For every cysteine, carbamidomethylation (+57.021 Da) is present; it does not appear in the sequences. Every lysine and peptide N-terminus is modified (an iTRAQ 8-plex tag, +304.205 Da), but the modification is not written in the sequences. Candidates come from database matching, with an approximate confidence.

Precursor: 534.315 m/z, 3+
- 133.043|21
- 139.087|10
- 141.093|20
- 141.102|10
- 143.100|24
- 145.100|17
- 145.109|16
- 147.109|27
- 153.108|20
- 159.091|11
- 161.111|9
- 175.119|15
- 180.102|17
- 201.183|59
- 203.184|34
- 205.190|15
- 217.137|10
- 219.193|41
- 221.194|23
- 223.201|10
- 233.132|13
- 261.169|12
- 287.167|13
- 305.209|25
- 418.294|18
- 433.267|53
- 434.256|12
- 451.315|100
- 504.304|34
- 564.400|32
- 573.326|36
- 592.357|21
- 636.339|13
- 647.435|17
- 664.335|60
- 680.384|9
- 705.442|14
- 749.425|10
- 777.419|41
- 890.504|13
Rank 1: QACILM(ox)IK (confidence 0.99)
Modified residues: oxidation on M6
Molecular formula: C56[13C]14H125N17[15N]2O18S2
Monoisotopic mass: 1599.9302 Da
Bond coverage: 7 of 7
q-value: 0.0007
Species: Homo sapiens
Order not shown by the fragments: none
Assignments:
133.043: immonium C(cam)
305.209: whole tag
433.267: b1
451.315: y1
504.304: b2
564.400: y2
636.339: a3
647.435: y3-CH4SO
664.335: b3
749.425: a4
777.419: b4
890.504: b5

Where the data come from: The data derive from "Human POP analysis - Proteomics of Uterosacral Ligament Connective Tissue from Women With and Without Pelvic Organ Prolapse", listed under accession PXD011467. Taxonomy: Homo sapiens. Recorded for this sample: material: uterosacral ligament connective tissue. Proteins were subjected to digestion with trypsin. Spectra from Q Exactive.